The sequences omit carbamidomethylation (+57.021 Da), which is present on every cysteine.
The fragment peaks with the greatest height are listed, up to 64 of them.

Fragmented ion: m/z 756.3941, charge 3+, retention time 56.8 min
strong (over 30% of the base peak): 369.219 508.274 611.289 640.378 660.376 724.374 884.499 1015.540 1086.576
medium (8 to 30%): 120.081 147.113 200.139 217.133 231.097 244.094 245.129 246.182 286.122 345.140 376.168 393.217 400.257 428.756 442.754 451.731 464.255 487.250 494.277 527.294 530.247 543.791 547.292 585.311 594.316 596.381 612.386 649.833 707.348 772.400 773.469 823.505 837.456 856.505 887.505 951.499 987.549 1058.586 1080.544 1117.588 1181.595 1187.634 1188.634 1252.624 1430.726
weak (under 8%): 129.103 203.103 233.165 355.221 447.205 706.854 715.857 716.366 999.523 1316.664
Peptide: IRQELPFMATENIIM(ox)AM(ox)VK, almost certain, 99%
PTMs: oxidation on M15 and oxidation on M17
Chemical formula: C99H167N25O29S3
Theoretical neutral mass: 2266.1524 Da
Cleavages seen: 15 of 18
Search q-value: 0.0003
Source protein: Adenylosuccinate lyase (ADSL, P30566)
Order taken from the database: I1-E4
Peaks accounted for:
mz,ion
147.11,y1+
246.18,y2+
393.22,y3+
464.26,y4+
611.29,y5+
724.37,y6+
837.46,y7+
951.50,y8+
1080.54,y9+
1181.60,y10+
1252.62,y11+
527.29,b4+
640.38,b5+
369.22,b6++
884.50,b7+
442.75,b7++
1015.54,b8+
508.27,b8++
1086.58,b9+
543.79,b9++
1187.63,b10+
594.32,b10++
1316.66,b11+
715.86,b12++
772.40,b13++
129.10,y1-H2O+
400.26,y4-CH4SO+
547.29,y5-CH4SO+
660.38,y6-CH4SO+
707.35,y6-NH3+
887.51,y8-CH4SO+
1117.59,y10-CH4SO+
1188.63,y11-CH4SO+
585.31,b10-H2O++
649.83,b11-H2O++
706.85,b12-H2O++
612.39,a5+
856.51,a7+
987.55,a8+
1058.59,a9+
203.10,int(TE-CO)
217.13,int(PF-CO)
231.10,int(TE)
244.09,int(EN)
245.13,int(PF)
345.14,int(TEN)
376.17,int(PFM)
447.21,int(PFMA)
120.08,Imm-F

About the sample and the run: Sample organism: Homo sapiens. Digestion: trypsin. Fragment spectra were generated by HCD and measured on Q Exactive.